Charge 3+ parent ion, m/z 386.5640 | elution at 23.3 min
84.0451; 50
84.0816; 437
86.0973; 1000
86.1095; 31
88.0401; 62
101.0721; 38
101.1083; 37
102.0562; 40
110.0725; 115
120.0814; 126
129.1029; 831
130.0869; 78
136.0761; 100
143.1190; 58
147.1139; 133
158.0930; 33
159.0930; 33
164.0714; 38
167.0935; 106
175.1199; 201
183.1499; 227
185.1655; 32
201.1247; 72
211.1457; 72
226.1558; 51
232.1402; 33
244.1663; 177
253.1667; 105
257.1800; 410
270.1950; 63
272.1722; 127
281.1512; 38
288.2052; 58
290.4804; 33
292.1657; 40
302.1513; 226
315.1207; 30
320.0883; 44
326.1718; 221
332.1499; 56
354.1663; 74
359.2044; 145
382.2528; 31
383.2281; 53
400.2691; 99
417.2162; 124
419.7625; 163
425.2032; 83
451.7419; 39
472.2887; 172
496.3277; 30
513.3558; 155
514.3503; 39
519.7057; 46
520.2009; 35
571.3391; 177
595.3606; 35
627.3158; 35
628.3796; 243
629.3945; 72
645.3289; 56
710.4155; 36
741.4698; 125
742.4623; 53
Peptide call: [Formyl]-YKPLDLRPK (90%)
Modified residues: formylation on the N-terminus
Mass error: +8.4 ppm
Backbone bonds with an ion: 7 of 8
Neutral mass: 1156.670 Da
Peak assignments:
147.1139 y1
244.1663 y2
400.2691 y3
513.3558 y4
257.1800 y4++
628.3796 y5
741.4698 y6
419.7625 y7++
417.2162 b3
645.3289 b5
129.1029 y1-H2O
130.0869 y1-NH3
226.1558 y2-H2O
496.3277 y4-NH3
302.1513 b2-H2O
627.3158 b5-H2O
164.0714 a1
292.1657 a2
183.1499 int. PL-CO
211.1457 int. PL
270.1950 int. LR
326.1718 int. PLD
595.3606 int. PLDLR
84.0816 K-NH3 immonium
86.0973 L/I immonium
88.0401 D immonium
101.1083 K immonium
136.0761 Y immonium

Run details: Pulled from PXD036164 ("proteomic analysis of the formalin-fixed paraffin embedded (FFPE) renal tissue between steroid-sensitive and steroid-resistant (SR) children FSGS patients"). The sample is from Homo sapiens. Conditions of this sample: material: kidney biopsy, formalin-fixed paraffin-embedded; clinical group: focal segmental glomerulosclerosis (children). The peptides come from proteins digested with trypsin. For these measurements the instrument was Q Exactive HF and fragmentation was done by HCD.